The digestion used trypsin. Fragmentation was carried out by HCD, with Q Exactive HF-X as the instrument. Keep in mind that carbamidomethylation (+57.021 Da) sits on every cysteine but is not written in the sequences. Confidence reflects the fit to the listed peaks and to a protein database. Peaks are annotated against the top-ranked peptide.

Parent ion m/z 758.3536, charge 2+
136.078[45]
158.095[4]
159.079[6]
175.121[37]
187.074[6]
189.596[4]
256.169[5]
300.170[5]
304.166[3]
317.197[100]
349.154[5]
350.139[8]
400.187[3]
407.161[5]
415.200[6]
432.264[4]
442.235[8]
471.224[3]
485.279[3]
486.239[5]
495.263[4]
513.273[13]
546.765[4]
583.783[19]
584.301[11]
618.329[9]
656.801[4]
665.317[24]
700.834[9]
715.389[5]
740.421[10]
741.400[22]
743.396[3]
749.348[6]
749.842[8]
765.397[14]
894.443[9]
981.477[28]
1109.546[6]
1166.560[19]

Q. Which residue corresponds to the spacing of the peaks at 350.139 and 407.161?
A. The separation is 57.022, consistent with glycine (G) at residue mass 57.021.

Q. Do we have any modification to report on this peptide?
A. No modification to report.

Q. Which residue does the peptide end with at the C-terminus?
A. R = arginine.

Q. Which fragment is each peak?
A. [(136.078, "Imm-Y"), (175.121, "y_1"), (981.477, "y_8"), (665.317, "y_11^2"), (1166.560, "y_10"), (583.783, "y_10^2"), (765.397, "y_6"), (894.443, "y_7"), (618.329, "y_5"), (700.834, "y_12^2"), (749.842, "parent-NH3^2"), (350.139, "b_3"), (749.348, "parent-H2O^2"), (187.074, "b_2"), (1109.546, "y_9"), (159.079, "a_2"), (349.154, "internal-YGQ"), (407.161, "b_4"), (656.801, "y_11-NH3^2"), (432.264, "y_3"), (158.095, "y_1-NH3"), (304.166, "y_2")]

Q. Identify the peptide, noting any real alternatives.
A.
1. DAYGQSEFGEKER (prob. 0.99)

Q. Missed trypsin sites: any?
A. The enzyme failed to cut after K11, giving a count of 1.

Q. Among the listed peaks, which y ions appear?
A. y1, y2, y3, y5, y6, y7, y8, y9, y10, y11 and y12.

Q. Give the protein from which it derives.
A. Arginine--tRNA ligase (argS, A0A2X0RJB0, Brochothrix thermosphacta), residues 112 to 124.

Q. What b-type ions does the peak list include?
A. b2, b3 and b4.